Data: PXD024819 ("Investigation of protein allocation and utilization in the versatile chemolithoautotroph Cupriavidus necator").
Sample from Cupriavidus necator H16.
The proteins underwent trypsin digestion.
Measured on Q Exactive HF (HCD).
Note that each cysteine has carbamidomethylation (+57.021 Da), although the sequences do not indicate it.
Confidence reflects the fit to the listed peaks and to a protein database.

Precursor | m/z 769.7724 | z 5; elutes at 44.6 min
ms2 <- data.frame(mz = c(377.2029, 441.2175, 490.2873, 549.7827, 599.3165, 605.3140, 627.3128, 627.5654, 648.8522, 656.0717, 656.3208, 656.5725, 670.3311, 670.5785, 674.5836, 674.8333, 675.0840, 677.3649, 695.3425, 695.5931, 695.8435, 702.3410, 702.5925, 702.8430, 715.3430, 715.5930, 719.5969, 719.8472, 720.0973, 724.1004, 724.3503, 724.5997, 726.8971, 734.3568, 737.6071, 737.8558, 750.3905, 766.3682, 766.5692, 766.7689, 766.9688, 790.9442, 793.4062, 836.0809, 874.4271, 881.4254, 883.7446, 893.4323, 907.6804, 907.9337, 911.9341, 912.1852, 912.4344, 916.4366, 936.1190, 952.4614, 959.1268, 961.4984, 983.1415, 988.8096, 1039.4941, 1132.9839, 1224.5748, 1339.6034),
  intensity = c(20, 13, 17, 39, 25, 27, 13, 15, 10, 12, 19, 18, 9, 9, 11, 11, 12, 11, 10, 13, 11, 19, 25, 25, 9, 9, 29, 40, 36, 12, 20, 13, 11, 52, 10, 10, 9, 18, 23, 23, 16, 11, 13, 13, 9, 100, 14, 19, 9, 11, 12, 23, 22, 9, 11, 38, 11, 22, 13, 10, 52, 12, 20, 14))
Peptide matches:
#1 TVGDKLEAFHVVGVKPGFNN[+0.9840]HEEN[+0.9840]GQSAFEDITEK (about even)
#2 TVGDKLEAFHVVGVKPGFN[+0.9840]NHEEN[+0.9840]GQSAFEDITEK (about even)
The fragments leave the site open.
Source protein: Alkyl hydroperoxide reductase C (H16_A1460, Q0KBM6) | Species: Cupriavidus necator
Explained peaks (first sequence): y(7)+ 881.4254, y(9)+ 1039.4941, y(6)+ 734.3568, b(10)++ 549.7827, y(8)+ 952.4614, y(5)+ 605.3140, b(11)++ 599.3165, prec-NH3^5 isotope 766.5692, prec-NH3^5 2nd isotope 766.7689, b(9)+ 961.4984, y(3)+ 377.2029, y(11)+ 1224.5748, b(25)+++ 893.4323, prec-NH3^5 766.3682, y(4)+ 490.2873, prec-NH3^5 3rd isotope 766.9688, y(12)+ 1339.6034, b(23)+++ 836.0809, y(7)++ 441.2175, y(20)++ 1132.9839, b(13)++ 677.3649, b(26)+++ 936.1190, b(14)++ 726.8971, b(15)++ 790.9442, b(12)++ 648.8522, b(28)+++ 988.8096, y(25)+++ 916.4366, b(24)+++ 874.4271